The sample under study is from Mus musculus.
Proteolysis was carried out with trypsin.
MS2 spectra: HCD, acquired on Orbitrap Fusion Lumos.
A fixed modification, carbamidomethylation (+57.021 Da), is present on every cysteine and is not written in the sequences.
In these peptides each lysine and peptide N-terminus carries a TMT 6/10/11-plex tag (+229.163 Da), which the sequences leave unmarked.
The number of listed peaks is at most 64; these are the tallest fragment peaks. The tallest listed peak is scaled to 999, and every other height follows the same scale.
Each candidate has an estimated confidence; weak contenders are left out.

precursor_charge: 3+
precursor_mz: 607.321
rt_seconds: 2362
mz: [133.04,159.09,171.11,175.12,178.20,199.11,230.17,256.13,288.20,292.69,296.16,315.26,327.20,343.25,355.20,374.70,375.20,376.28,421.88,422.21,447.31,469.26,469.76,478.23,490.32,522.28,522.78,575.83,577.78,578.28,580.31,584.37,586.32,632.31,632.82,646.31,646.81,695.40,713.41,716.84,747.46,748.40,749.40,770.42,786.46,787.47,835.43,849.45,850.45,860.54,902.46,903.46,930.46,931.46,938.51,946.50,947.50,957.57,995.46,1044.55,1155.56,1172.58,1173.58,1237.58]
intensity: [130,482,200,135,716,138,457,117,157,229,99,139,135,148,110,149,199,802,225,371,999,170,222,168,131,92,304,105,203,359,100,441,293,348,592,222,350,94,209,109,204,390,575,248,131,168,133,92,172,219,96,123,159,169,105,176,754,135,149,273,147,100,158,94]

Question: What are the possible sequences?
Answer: LM(ox)TQDCLEHAK
Confidence: 0.99

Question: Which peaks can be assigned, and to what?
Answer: {"376.28": "y1+", "447.31": "y2+", "584.37": "y3+", "292.69": "y3++", "713.41": "y4+", "343.25": "b1+", "695.40": "y4-H2O+", "770.42": "b5-CH4SO+", "930.46": "b6-CH4SO+", "1172.58": "b8-CH4SO+", "315.26": "a1+", "133.04": "imm(C(cam))", "230.17": "tag ion", "931.46": "b6-CH4SO+ 13C"}

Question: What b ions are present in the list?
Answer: b1.

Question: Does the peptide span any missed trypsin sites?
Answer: Zero missed sites.

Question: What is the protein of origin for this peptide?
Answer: Coagulation factor VII (F7, P70375), residues 346 to 356.